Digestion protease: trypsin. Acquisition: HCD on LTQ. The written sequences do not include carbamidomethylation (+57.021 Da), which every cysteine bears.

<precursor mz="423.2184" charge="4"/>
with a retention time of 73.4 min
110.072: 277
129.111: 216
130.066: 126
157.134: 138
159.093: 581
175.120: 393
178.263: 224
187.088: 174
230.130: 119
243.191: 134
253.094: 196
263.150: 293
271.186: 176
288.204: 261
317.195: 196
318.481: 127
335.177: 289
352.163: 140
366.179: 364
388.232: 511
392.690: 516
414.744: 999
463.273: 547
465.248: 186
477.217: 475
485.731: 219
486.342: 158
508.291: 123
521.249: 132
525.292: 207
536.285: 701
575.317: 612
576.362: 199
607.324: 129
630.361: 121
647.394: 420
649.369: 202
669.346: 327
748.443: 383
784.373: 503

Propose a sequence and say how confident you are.
IDHVAIAWDGSHAAAR 0.99

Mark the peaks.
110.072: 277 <Imm-H>
129.111: 216 <?>
130.066: 126 <?>
157.134: 138 <?>
159.093: 581 <Imm-W>
175.120: 393 <y1>
178.263: 224 <?>
187.088: 174 <?>
230.130: 119 <?>
243.191: 134 <?>
253.094: 196 <int DH>
263.150: 293 <y5++>
271.186: 176 <?>
288.204: 261 <?>
317.195: 196 <y3>
318.481: 127 <?>
335.177: 289 <y7++>
352.163: 140 <int DHV>
366.179: 364 <b3>
388.232: 511 <y4>
392.690: 516 <y8++>
414.744: 999 <?>
463.273: 547 <?>
465.248: 186 <b4>
477.217: 475 <y9-NH3++>
485.731: 219 <y9++>
486.342: 158 <?>
508.291: 123 <a5>
521.249: 132 <y10++>
525.292: 207 <y5>
536.285: 701 <b5>
575.317: 612 <?>
576.362: 199 <?>
607.324: 129 <?>
630.361: 121 <?>
647.394: 420 <?>
649.369: 202 <b6>
669.346: 327 <y7>
748.443: 383 <?>
784.373: 503 <y8>